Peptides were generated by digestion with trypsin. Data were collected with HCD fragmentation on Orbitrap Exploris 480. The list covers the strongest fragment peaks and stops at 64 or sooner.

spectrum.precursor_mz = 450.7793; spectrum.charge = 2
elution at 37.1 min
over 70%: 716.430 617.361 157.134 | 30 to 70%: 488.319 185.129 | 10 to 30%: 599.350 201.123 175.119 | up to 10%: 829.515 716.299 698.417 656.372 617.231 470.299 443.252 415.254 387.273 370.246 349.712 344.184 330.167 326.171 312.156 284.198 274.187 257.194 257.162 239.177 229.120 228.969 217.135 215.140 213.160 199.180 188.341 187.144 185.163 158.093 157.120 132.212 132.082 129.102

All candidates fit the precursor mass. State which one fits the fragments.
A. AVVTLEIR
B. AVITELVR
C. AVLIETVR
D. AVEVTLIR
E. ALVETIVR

E. Matching the b and y ions to the spectrum gives 3 for A, 7 for B, 6 for C, 3 for D and 9 for E.

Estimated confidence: 0.99
Peak labels: a(2) 157.134; y(1)-NH3 158.093; y(1) 175.119; b(2) 185.129; int(TI-CO) 187.144; int(VE-CO) 201.123; int(LV) 213.160; int(TI) 215.140; int(VE) 229.120; y(2)-NH3 257.162; y(2) 274.187; b(3) 284.198; int(VET-H2O) 312.156; int(ETI-H2O) 326.171; int(VET) 330.167; int(ETI) 344.184; y(6)-H2O++ 349.712; y(3)-NH3 370.246; y(3) 387.273; int(LVET) 443.252; y(4) 488.319; y(5)-H2O 599.350; y(5) 617.361; y(6)-H2O 698.417; y(6) 716.430; y(7) 829.515